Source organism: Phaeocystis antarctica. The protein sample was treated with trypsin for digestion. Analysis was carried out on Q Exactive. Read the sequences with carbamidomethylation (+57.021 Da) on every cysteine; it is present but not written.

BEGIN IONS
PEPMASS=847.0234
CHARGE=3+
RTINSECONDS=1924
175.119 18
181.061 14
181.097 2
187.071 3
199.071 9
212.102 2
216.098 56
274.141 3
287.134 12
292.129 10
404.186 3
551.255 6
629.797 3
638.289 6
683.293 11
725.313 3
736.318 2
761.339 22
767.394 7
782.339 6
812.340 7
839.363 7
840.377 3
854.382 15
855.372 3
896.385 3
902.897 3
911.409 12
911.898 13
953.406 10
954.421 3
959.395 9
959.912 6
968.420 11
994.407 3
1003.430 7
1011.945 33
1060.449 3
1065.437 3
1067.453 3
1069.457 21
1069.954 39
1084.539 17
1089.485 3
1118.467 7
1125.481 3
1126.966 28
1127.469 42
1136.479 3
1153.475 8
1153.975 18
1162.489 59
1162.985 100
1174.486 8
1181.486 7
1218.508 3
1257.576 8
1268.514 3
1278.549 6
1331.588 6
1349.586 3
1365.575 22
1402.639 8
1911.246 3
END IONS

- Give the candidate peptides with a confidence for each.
  SQADDSNNWRPSGGGGGGGGSSFGGDR
Conf.: near certain

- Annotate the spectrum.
  175.119 -> y1, 187.071 -> int(AD), 199.071 -> b2-17, 216.098 -> b2, 287.134 -> b3, 292.129 -> int(SFG), 404.186 -> y4, 551.255 -> y5, 638.289 -> y6, 683.293 -> y17^2, 725.313 -> y7, 761.339 -> y18^2, 782.339 -> y8, 839.363 -> y9, 854.382 -> y19^2, 896.385 -> y10, 902.897 -> y20-17^2, 911.409 -> y20^2, 953.406 -> y11, 959.912 -> y21-17^2, 968.420 -> y21^2, 1003.430 -> y22-17^2, 1011.945 -> y22^2, 1060.449 -> y23-18^2, 1067.453 -> y13, 1069.457 -> y23^2, 1069.954 -> y23^2 M+1, 1118.467 -> y24-17^2, 1125.481 -> b25^2, 1126.966 -> y24^2, 1127.469 -> y24^2 M+1, 1153.475 -> y25-18^2, 1153.975 -> y25-17^2, 1162.489 -> y25^2, 1162.985 -> y25^2 M+1, 1174.486 -> b10, 1181.486 -> y15, 1268.514 -> y16, 1365.575 -> y17

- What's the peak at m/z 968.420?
  The peak at m/z 968.420 comes from y21^2, that is, the last 21 residues (NNWRPSGGGGGGGGSSFGGDR), charge 2+.

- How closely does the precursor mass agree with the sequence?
  The calculated value is m/z 847.0241, and the resulting error is -0.8 ppm.

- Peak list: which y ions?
  y1, y4, y5, y6, y7, y8, y9, y10, y11, y13, y15, y16, y17, y18, y19, y20, y21, y22, y23, y24 and y25.